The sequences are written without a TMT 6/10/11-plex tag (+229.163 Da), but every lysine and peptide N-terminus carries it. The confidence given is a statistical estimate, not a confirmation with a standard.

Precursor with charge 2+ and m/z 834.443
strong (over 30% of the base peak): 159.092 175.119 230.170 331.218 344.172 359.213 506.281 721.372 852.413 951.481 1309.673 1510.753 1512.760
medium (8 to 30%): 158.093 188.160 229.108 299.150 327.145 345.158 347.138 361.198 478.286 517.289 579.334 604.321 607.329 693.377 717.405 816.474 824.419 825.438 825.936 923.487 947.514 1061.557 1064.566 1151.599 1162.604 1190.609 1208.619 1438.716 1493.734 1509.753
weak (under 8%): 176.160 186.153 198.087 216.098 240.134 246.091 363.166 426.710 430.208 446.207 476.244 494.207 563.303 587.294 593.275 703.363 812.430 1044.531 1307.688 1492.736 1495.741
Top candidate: EFTNMVISGVWR
Confidence: 0.99
Alternatives: none close
Modified residues: only the fixed ones
Elemental formula: C73[13C]4H119N18[15N]O20S
Explained intensity: 82%
Cleavages seen: 11 of 11
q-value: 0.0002
Protein's organism: Drosophila melanogaster
Neutral mass: 1666.871 Da
Matched peaks:
175.119 → y1
361.198 → y2
517.289 → y4
604.321 → y5
717.405 → y6
816.474 → y7
947.514 → y8
1061.557 → y9
1162.604 → y10
1309.673 → y11
359.213 → b1
506.281 → b2
607.329 → b3
721.372 → b4
852.413 → b5
951.481 → b6
1064.566 → b7
1151.599 → b8
1208.619 → b9
1307.688 → b10
158.093 → y1-NH3
344.172 → y2-NH3
587.294 → y5-NH3
1044.531 → y9-NH3
703.363 → b4-H2O
1190.609 → b9-H2O
331.218 → a1
478.286 → a2
579.334 → a3
693.377 → a4
824.419 → a5
923.487 → a6
825.438 → precursor-H2O^2
825.936 → precursor-NH3^2
198.087 → TN-H2O internal
216.098 → TN internal
246.091 → NM internal
345.158 → NMV internal
347.138 → TNM internal
363.166 → FTN internal
430.208 → SGVW internal
446.207 → TNMV internal
494.207 → FTNM internal
159.092 → imm W
230.170 → cleaved tag

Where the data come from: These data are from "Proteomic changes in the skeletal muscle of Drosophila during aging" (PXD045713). The sample was taken from Drosophila melanogaster. Sample details: run type: fraction series; strain: w1118; material: thorax (skeletal muscle), male; mixed conditions: age 1 week and 8 weeks; fraction: 8. The digest was prepared with trypsin. Instrument: Orbitrap Fusion; fragmentation: HCD.